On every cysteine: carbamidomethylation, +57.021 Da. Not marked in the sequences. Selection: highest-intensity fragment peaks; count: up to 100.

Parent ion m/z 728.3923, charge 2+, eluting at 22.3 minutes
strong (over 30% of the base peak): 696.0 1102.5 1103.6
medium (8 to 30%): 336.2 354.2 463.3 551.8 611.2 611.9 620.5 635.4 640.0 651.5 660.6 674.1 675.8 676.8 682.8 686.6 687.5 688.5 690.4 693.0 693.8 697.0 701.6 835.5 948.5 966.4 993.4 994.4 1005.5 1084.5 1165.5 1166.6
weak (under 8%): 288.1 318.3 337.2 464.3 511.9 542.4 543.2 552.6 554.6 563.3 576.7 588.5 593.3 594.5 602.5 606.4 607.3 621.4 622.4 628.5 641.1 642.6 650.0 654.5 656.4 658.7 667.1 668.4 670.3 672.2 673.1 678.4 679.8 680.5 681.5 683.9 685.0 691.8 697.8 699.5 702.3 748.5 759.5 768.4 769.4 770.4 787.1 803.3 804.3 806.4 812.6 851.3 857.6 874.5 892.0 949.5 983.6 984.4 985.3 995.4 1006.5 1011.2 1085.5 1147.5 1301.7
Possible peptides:
- SEHPGLSIGDTAK(+8)K(+8), probability 99%
Modified residues: a heavy SILAC label on K13 and a heavy SILAC label on K14 | Chemical formula: C49[13C]12H102N14[15N]4O22 | Share of listed intensity explained: 40% | Bonds covered: 9 of 13 | Protein match: High mobility group protein B2 (HMGB2, P26583) | Location: 115-128 | Stretches of unproven order: S1-E2, S7-I8, G9-D10, T11-A12
Peak annotations:
- 463.3: y4
- 635.4: y6
- 835.5: y8
- 948.5: y9
- 1005.5: y10
- 1102.5: y11
- 551.8: y11^2
- 620.5: y12^2
- 354.2: b3
- 993.4: b10
- 1165.5: b12
- 1301.7: b13
- 651.5: b13^2
- 1084.5: y11-18
- 675.8: y13-18^2
- 336.2: b3-18
- 803.3: b8-18
- 1147.5: b12-18
- 593.3: a6
- 464.3: y4 isotope
- 949.5: y9 isotope
- 994.4: b10 isotope
- 1006.5: y10 isotope
- 1103.6: y11 isotope
- 1166.6: b12 isotope

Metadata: Sample species: Homo sapiens. The sample: strain: RPE-1; material: cell lysate; extract: GFP nanotrap immunoprecipitation; silac channels: GFP (light), GFP-SNX3 (medium), GFP-SNX12 (heavy). The protein sample was treated with trypsin for digestion. For these measurements the instrument was LTQ Orbitrap Velos and fragmentation was done by CID. Fragments were measured at unit resolution, so match them within 0.5 m/z.